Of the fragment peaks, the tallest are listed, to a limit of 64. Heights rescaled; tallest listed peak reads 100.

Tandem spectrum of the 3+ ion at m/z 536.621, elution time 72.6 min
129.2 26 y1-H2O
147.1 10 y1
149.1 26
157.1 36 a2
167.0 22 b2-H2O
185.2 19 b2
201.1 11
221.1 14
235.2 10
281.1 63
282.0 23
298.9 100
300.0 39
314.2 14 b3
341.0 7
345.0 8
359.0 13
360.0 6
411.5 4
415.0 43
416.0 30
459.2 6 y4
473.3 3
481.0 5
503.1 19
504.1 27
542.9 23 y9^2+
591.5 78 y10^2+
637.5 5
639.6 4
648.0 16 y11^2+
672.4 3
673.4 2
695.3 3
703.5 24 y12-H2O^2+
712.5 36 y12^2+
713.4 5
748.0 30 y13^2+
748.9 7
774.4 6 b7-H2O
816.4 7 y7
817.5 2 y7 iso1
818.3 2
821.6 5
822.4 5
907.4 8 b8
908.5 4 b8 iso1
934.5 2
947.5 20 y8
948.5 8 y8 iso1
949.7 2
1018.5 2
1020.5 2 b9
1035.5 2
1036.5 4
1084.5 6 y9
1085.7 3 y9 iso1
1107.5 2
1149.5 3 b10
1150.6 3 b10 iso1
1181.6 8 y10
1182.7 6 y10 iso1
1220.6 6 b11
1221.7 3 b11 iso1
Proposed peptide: [Acetyl]-AAELPHMDIEALKK (moderate)

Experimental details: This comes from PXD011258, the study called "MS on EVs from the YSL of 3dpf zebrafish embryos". The sample comes from Danio rerio. The study characterises extracellular vesicles (exosomes) in zebrafish using CD63-pHluorin as a marker. EVs from cultured zebrafish fibroblasts were profiled first. Then EVs from dissociated 3 dpf embryos expressing CD63-pHluorin in the yolk syncytial layer were enriched by GFP-trap and compared with a background pull-down from non-expressing control embryos. The sample: material: extracellular vesicles. The protease used was trypsin. Mass spectrometer: LTQ Orbitrap. Fragmentation method: HCD. Low-resolution MS/MS; allow 0.5 m/z on fragment masses.